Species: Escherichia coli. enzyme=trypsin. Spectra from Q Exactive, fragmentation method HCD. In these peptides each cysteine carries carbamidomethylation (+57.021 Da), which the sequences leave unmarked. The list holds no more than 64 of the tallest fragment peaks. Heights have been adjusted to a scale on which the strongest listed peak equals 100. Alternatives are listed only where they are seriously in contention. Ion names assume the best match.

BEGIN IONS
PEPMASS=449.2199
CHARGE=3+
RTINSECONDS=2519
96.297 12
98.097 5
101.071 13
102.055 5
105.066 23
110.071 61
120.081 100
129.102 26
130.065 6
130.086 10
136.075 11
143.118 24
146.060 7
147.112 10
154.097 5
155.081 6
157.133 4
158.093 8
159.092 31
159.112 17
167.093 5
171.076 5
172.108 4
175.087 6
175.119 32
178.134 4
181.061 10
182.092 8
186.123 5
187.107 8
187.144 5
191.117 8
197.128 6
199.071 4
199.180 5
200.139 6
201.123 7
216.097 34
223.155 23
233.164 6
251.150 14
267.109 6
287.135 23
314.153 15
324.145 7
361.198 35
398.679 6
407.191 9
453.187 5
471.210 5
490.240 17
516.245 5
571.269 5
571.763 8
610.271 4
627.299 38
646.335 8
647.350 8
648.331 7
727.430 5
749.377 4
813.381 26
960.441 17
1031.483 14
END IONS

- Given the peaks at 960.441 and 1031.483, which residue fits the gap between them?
  With a residue mass of 71.037, alanine (A) matches the gap of 71.042.

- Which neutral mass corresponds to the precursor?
  It is 1344.638 Da, since (m/z − 1.00728) × 3 gives that value.

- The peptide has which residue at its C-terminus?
  R = arginine.

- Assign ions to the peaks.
  120.08 → imm F
110.07 → imm H
627.30 → y4
361.20 → y2
216.10 → int. SQ
175.12 → y1
159.09 → imm W
813.38 → y5
287.14 → int. SQA
159.11 → a2
960.44 → y6
490.24 → y3
314.15 → y4++
1031.48 → y7
101.07 → imm Q
407.19 → y5++
158.09 → y1-NH3
187.11 → b2
571.76 → y8-NH3++
324.15 → int. WH
267.11 → int. HE
398.68 → y5-NH3++
516.25 → y7++
453.19 → int. WHE
102.06 → imm E
571.27 → y8-H2O++
471.21 → int. FWH
610.27 → y4-NH3

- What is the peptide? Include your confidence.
  VSQAFWHEWR - 0.99

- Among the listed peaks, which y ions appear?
  y1, y2, y3, y4, y5, y6 and y7.

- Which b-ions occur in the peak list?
  b2.

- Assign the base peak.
  The ion imm F gives the peak at m/z 120.081; it corresponds to the immonium ion of phenylalanine.